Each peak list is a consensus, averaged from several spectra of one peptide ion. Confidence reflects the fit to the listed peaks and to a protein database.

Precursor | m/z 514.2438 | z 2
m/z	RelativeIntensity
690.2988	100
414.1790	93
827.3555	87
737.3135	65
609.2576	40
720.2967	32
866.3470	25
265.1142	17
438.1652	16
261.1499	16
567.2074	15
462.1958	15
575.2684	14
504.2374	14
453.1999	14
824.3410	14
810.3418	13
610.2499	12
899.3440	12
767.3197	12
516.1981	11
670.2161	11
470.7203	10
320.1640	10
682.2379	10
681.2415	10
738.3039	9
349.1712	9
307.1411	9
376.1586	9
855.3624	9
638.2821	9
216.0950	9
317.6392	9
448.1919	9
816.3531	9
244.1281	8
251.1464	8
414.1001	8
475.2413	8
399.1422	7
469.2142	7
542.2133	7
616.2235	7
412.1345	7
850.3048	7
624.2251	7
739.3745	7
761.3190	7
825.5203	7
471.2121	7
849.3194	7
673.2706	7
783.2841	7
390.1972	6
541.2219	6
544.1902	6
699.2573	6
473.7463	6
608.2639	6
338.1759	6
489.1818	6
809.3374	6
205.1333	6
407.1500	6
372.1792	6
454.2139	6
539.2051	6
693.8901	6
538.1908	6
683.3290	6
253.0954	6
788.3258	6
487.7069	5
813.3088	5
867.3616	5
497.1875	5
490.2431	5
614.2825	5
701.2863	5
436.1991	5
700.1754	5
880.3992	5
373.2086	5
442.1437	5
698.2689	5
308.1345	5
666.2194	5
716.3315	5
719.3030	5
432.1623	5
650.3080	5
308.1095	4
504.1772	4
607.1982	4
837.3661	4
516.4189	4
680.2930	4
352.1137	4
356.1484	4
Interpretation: SLHDANEGGK
Conf.: secure
Modified residues: none
Formula: C41H66N14O17
Explained intensity: 41%
Interpreted peaks:
690.2988 → y(7)
414.1790 → y(8)^2+
827.3555 → y(8)
438.1652 → HDAN internal
261.1499 → y(3)
462.1958 → y(9)-17^2+
575.2684 → y(6)
504.2374 → y(5)
453.1999 → b(4)
824.3410 → b(8)
810.3418 → y(8)-17
767.3197 → b(7)
470.7203 → y(9)^2+
320.1640 → b(3)-18
638.2821 → b(6)
244.1281 → y(3)-17
673.2706 → y(7)-17
390.1972 → y(4)
338.1759 → b(3)
809.3374 → y(8)-18
372.1792 → y(4)-18

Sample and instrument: The biological material was derived from Zea mays. Fragmentation: CID.